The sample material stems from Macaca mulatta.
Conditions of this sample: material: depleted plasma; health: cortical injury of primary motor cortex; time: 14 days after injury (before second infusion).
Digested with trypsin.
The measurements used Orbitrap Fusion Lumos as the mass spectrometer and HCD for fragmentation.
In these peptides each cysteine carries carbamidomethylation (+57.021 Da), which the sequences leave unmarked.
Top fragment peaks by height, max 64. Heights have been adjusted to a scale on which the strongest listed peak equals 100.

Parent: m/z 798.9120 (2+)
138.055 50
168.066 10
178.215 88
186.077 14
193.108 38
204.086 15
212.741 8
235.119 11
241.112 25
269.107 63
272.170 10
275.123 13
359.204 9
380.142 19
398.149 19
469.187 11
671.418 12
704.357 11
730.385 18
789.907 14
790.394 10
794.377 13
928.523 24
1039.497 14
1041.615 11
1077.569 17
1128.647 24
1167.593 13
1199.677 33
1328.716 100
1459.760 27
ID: HMEASLQELKASPR
How sure: very strong, 99%
Mods: none | Precursor error: +0.3 ppm | Matched intensity: 61% | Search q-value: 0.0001 | From protein: Insulin-like growth factor-binding protein 5 (IGFBP5, F6YKJ0) | Position in protein: 195-208 | Organism: Macaca mulatta | Order not shown by the fragments: Q7-E8, P13-R14
Peak assignments:
- 272.170: y2
- 359.204: y3
- 671.418: y6
- 928.523: y8
- 1041.615: y9
- 1128.647: y10
- 1199.677: y11
- 1328.716: y12
- 1459.760: y13
- 730.385: y13^2
- 269.107: b2
- 398.149: b3
- 469.187: b4
- 1039.497: b9
- 1167.593: b10
- 380.142: b3-H2O
- 241.112: a2
- 789.907: precursor-H2O^2
- 790.394: precursor-NH3^2